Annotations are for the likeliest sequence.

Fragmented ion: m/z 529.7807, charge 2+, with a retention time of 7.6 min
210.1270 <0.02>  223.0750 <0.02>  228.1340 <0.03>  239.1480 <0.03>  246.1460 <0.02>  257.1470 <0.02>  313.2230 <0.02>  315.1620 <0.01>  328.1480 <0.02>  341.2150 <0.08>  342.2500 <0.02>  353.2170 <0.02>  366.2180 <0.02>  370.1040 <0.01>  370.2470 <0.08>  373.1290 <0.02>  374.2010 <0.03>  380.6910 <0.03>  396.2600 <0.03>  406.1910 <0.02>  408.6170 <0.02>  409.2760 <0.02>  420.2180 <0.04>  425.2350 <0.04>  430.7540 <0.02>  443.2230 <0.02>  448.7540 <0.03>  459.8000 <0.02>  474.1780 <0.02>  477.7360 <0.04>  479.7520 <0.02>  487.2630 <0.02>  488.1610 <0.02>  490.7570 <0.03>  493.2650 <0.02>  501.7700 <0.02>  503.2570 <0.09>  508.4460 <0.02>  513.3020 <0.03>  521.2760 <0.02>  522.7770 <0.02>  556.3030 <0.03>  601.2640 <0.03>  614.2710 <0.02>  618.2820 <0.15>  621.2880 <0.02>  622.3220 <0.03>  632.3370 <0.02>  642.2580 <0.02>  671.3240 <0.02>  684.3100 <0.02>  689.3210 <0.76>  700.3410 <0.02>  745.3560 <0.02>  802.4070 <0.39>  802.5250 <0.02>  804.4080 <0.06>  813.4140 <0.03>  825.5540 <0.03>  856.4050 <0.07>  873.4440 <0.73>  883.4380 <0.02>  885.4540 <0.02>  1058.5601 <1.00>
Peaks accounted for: 239.15: b3-H2O | 313.22: internal KAL | 342.25: a4 | 353.22: b4-NH3 | 370.25: b4 | 503.26: y4 | 521.28: p-NH3 2+ | 556.30: b6 | 601.26: y5-NH3 | 618.28: y5 | 689.32: y6 | 802.41: y7 | 813.41: b8 | 856.41: y8-NH3 | 873.44: y8 | 1058.56: p
Plausible peptides:
#1 GKALADEQAR (confidence 99%)
Modifications: none
Chemical formula: C43H75N15O16
Theoretical neutral mass: 1057.5516 Da
Error: -4.5 ppm
Intensity explained: 75%
Bond coverage: 6 of 9
Source protein: Chemotaxis protein MotB (SAMN05444388_10823, A0A1M6PAU9)
Protein positions: 124-133
Measured neutral mass: 1057.547 Da

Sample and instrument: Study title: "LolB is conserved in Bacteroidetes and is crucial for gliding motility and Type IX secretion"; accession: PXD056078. The biological source of the sample is Flavobacterium johnsoniae. Digestion protease: trypsin. MS/MS acquired on timsTOF Pro.